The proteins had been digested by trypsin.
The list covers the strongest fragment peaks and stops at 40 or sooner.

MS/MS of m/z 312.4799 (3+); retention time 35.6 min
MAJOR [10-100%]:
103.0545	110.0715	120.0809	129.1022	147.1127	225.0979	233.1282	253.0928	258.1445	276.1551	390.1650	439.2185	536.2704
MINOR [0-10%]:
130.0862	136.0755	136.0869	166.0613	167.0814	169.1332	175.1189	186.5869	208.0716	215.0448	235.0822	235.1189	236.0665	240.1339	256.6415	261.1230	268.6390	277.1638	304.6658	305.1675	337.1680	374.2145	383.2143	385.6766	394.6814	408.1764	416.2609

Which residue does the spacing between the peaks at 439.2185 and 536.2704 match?
A difference of 97.0519 is observed; it matches proline (P), residue mass 97.0528.

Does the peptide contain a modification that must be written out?
No, nothing to report.

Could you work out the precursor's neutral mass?
934.418 Da, from (m/z − 1.00728) × 3.

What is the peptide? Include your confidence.
FDHPYEK
Confidence: 99%
Other possibilities: none

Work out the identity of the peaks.
120.0809,imm(F)
253.0928,internal-DH
536.2704,y4
110.0715,imm(H)
129.1022,y1-18
225.0979,internal-DH-28
258.1445,y2-18
147.1127,y1
233.1282,internal-PY-28
276.1551,y2
439.2185,y3
390.1650,internal-PYE
130.0862,y1-17
261.1230,internal-PY
394.6814,y6^2
136.0755,imm(Y)
268.6390,y4^2
235.1189,internal-HP
385.6766,y6-18^2
337.1680,y5^2

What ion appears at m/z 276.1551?
The peak at m/z 276.1551 is assigned to y2, which represents the last 2 residues (EK), charge 1+.

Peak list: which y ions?
y1, y2, y3, y4, y5 and y6.